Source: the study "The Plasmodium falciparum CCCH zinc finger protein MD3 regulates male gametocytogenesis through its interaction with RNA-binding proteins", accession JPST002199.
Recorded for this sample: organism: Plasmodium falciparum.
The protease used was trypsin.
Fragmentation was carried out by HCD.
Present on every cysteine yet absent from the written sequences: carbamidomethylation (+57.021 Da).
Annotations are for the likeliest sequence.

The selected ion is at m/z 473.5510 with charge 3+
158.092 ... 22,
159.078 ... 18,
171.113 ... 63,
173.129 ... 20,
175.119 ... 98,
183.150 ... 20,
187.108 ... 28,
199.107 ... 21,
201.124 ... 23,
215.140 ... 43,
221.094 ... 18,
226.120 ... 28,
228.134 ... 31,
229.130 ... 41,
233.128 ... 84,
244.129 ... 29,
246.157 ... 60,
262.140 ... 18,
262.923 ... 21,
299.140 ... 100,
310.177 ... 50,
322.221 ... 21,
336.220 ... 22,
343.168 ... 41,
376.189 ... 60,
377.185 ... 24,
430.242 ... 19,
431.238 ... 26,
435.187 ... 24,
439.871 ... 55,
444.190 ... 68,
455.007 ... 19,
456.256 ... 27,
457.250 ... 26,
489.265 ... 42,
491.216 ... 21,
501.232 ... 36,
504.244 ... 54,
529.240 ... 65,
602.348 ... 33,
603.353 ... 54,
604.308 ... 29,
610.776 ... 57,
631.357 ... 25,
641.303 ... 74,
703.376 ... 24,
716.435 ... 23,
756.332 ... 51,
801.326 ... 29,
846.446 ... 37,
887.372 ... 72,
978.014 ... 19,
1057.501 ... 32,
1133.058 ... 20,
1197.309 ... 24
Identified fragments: 175.119 [y1+] | 246.157 [y2+] | 504.244 [y4+] | 641.303 [y5+] | 756.332 [y6+] | 887.372 [y7+] | 444.190 [y7++] | 529.240 [y9++] | 610.776 [y10++] | 439.871 [y11+++] | 199.107 [b2+] | 158.092 [y1-NH3+] | 229.130 [y2-NH3+] | 435.187 [y7-H2O++] | 171.113 [a2+]
Sequences that fit:
1. TPYGIMDHEEAR (confidence 99%)
Mods: none
Theoretical neutral mass: 1417.6296 Da
Intensity explained: 39%
Cleavages seen: 9 of 11
Observed mass: 1417.631 Da
Cleavage: one end was not made by the enzyme